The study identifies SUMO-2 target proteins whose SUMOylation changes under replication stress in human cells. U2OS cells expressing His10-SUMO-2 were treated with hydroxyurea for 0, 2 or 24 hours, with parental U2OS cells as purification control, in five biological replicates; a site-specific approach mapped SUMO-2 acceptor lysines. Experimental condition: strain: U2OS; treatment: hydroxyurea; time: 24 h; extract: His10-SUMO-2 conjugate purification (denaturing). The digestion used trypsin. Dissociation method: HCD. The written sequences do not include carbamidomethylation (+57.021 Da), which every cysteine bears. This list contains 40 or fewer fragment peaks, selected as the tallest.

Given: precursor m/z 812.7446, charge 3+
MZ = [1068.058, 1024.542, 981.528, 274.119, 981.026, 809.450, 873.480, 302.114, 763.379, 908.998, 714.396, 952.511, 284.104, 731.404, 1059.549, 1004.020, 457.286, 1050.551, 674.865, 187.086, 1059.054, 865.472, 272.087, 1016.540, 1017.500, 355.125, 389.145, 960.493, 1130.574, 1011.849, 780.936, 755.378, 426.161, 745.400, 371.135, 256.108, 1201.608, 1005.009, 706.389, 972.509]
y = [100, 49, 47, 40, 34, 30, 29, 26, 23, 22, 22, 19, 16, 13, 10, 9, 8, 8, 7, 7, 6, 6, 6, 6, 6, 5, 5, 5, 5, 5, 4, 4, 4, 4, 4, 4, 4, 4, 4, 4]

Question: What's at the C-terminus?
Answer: It is lysine (K).

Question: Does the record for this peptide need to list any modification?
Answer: No modification to report.

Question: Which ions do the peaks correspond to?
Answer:
- 274.119: a2
- 284.104: b2-H2O
- 302.114: b2
- 371.135: b3-H2O
- 389.145: b3
- 457.286: y4
- 674.865: y12^2
- 714.396: y6
- 731.404: y13^2
- 780.936: y14^2
- 809.450: y15^2
- 873.480: y16^2
- 908.998: y17^2
- 952.511: y18^2
- 972.509: y19-NH3^2
- 981.026: y19^2
- 981.528: y19^2 13C
- 1024.542: y20^2
- 1059.054: y21-H2O^2
- 1059.549: y21-NH3^2
- 1068.058: y21^2

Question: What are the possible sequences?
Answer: DWSSGSAQGVIAAAQHRQEGPRK
Match probability: 0.99

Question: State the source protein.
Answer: Transcription factor 20 (TCF20, Q9UGU0), residues 1099 to 1121.

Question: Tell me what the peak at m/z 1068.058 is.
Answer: The peak at m/z 1068.058 belongs to y21^2, i.e. the last 21 residues (SSGSAQGVIAAAQHRQEGPRK), charge 2+.

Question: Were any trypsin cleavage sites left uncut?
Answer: The peptide has 2, after R17 and R22.